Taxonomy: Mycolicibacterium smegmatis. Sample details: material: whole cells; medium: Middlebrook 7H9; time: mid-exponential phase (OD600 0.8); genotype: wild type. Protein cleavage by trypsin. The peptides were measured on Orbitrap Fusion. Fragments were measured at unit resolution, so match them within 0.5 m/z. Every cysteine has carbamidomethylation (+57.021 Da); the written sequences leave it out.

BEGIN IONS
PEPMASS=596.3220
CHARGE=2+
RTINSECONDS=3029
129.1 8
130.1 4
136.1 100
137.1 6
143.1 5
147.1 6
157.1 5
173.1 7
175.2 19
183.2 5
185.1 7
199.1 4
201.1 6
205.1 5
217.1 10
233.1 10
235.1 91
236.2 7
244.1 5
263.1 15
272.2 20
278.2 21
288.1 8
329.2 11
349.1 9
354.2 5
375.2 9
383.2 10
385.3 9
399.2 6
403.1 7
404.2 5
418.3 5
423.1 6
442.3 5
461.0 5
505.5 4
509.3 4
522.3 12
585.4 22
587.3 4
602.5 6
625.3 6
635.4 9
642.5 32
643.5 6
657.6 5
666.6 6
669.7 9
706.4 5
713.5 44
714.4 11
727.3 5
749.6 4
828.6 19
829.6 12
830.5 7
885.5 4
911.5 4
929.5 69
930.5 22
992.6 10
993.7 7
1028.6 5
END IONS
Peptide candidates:
* YVTDAGPLLSR [99%]
PTMs: none
Matched intensity: 47%
Taxon: Mycolicibacterium smegmatis
Observed mass: 1190.629 Da
Explained peaks:
m/z 157.1: y1-H2O
m/z 175.2: y1
m/z 235.1: a2
m/z 244.1: y2-H2O
m/z 263.1: b2
m/z 375.2: y3
m/z 522.3: a5
m/z 585.4: y5
m/z 625.3: y6-NH3
m/z 642.5: y6
m/z 643.5: y6 iso1
m/z 713.5: y7
m/z 714.4: y7 iso1
m/z 828.6: y8
m/z 829.6: y8 iso1
m/z 911.5: y9-H2O
m/z 929.5: y9
m/z 1028.6: y10